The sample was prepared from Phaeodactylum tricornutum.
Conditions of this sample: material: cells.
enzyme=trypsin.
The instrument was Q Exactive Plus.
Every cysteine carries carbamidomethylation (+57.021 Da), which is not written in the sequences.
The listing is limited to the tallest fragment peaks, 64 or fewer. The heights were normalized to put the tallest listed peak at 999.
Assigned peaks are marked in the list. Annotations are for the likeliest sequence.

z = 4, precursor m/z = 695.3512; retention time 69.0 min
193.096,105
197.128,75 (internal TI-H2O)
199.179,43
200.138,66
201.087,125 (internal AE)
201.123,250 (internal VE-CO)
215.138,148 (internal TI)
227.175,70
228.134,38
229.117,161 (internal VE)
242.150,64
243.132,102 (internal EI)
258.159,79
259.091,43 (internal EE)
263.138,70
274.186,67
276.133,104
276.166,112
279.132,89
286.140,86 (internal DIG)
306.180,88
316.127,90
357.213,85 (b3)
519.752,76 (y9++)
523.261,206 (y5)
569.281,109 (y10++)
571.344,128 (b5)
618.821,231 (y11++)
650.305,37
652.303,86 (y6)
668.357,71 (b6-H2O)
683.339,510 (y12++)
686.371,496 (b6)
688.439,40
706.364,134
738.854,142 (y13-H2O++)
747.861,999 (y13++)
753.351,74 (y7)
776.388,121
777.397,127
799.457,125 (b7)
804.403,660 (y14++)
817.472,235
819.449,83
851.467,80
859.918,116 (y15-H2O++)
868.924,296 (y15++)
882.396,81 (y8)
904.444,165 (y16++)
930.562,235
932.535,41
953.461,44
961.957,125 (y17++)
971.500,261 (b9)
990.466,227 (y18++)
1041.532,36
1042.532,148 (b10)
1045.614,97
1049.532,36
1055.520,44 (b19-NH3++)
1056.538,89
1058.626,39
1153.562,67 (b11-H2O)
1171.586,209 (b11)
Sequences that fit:
* KVETIDIGDAEIEEVVRETEGFSGR 0.99
Modifications: none; Elemental formula: C118H192N32O45; Monoisotopic mass: 2777.3719 Da; Bonds covered: 17 of 24; Protein: AAA+ ATPase domain-containing protein (PHATRDRAFT_44478, B7FU93); Organism: Phaeodactylum tricornutum; Neutral mass: 2777.376 Da